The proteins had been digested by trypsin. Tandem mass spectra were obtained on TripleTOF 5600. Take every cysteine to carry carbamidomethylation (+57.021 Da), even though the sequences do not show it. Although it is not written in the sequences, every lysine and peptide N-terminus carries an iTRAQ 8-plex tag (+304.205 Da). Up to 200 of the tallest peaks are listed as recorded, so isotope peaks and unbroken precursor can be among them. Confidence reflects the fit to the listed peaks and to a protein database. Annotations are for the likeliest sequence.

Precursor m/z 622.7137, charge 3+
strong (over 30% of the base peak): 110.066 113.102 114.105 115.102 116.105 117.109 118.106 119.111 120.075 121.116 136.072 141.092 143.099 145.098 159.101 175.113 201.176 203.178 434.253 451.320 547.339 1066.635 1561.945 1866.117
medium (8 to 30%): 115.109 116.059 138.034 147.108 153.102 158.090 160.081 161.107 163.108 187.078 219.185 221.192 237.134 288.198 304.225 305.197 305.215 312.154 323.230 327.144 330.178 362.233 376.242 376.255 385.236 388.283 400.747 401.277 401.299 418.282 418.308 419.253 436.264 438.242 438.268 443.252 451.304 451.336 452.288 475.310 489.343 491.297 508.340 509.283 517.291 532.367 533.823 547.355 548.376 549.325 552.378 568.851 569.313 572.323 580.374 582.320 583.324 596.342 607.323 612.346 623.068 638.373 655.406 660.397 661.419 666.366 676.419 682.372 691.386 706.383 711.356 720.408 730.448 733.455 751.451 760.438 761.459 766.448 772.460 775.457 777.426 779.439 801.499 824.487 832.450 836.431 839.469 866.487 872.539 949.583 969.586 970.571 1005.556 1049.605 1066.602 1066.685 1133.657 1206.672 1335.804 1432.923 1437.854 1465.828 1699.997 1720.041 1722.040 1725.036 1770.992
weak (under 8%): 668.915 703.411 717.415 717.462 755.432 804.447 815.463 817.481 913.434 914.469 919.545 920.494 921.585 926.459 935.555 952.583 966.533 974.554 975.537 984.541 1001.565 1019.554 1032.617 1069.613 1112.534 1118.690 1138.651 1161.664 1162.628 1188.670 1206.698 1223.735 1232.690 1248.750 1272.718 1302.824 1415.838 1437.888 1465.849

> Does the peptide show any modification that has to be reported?
Modifications to report: none.

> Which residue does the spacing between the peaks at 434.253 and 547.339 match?
The gap comes to 113.086. The residue that fits is leucine or isoleucine (L/I), residue mass 113.084.

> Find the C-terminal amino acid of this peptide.
That is arginine (R).

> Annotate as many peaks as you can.
y2 288.20
y6 730.45
y9 969.59
y10 1066.64
y10(2+) 533.82
y12(2+) 660.40
b1 434.25
b2 547.34
b4(2+) 400.75
b8(2+) 568.85
b9(2+) 612.35
b11 1465.83
y1-NH3 158.09
y10-NH3 1049.61
y13-NH3 1415.84
b9-NH3 1206.67
p 1866.12
intact tag 305.22
reporter ion 113.10
reporter ion 114.11
reporter ion 115.10
reporter ion 115.11
reporter ion 116.11
reporter ion 117.11
reporter ion 118.11
reporter ion 119.11
reporter ion 121.12

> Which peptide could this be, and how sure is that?
ELPRPPAASLELIR 0.99

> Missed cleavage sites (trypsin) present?
None present.